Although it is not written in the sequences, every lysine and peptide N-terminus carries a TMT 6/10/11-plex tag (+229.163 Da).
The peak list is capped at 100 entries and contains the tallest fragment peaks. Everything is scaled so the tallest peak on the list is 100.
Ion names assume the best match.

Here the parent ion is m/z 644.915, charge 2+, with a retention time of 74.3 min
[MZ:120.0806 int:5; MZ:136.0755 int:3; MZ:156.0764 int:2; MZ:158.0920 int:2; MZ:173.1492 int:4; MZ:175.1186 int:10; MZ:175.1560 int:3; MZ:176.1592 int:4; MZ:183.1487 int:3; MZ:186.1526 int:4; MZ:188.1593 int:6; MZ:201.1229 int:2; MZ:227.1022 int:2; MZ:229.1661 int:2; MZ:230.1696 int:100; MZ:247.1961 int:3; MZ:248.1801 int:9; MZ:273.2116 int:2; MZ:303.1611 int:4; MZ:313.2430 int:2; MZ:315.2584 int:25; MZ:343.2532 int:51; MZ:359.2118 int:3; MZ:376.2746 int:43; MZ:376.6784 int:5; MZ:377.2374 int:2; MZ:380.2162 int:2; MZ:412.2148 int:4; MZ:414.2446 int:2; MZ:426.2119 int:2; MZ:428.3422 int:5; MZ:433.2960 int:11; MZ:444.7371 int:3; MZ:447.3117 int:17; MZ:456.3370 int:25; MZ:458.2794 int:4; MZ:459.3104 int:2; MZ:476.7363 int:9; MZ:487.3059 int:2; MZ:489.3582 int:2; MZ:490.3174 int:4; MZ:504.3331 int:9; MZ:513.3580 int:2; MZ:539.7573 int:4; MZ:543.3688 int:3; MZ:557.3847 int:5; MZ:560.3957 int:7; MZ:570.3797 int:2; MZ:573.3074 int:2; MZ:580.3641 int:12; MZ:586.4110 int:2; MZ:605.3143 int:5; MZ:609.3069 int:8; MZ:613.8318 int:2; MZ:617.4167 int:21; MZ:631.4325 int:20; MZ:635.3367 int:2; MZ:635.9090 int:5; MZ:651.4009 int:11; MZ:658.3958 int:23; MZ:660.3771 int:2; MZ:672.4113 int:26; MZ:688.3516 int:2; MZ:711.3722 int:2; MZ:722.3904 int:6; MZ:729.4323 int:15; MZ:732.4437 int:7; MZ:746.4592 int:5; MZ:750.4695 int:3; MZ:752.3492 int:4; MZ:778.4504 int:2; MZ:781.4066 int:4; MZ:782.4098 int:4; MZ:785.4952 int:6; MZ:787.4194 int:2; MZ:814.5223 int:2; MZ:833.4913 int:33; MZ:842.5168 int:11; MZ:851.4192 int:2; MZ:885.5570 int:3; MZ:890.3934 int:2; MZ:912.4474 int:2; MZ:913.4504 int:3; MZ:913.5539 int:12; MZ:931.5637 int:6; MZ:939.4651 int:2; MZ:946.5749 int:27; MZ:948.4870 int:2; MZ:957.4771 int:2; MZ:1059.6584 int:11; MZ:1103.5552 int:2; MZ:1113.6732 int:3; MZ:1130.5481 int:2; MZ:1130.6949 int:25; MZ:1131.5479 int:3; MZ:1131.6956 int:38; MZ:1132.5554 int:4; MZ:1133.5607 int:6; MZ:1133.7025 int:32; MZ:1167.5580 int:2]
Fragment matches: 230.1696 -> whole tag | 315.2584 -> a1 | 343.2532 -> b1 | 376.2746 -> y1 | 428.3422 -> a2 | 456.3370 -> b2 | 487.3059 -> y2-NH3 | 504.3331 -> y2 | 557.3847 -> b3 | 617.4167 -> y3 | 635.9090 -> p-H2O++ | 672.4113 -> b4 | 732.4437 -> y4 | 785.4952 -> b5 | 833.4913 -> y5 | 885.5570 -> a6 | 913.5539 -> b6 | 946.5749 -> y6
Assignment: LITDLQK - near certain, 98%
Formula: C53[13C]8H107N11[15N]2O16
Monoisotopic mass: 1287.8168 Da
Matched intensity: 47%
Taxon: Drosophila melanogaster
Order not fixed by the main ion series: none

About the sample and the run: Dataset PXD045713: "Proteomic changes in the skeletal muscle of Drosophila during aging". The biological material was derived from Drosophila melanogaster. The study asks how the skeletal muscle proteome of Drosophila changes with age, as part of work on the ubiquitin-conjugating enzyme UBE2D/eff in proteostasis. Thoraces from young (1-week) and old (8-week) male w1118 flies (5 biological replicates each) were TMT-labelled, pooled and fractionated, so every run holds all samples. The sample: run type: fraction series; strain: w1118; material: thorax (skeletal muscle), male; mixed conditions: age 1 week and 8 weeks; fraction: 3. Enzymatic digestion was performed using trypsin. Instrument used: Orbitrap Fusion. Fragmentation used: HCD.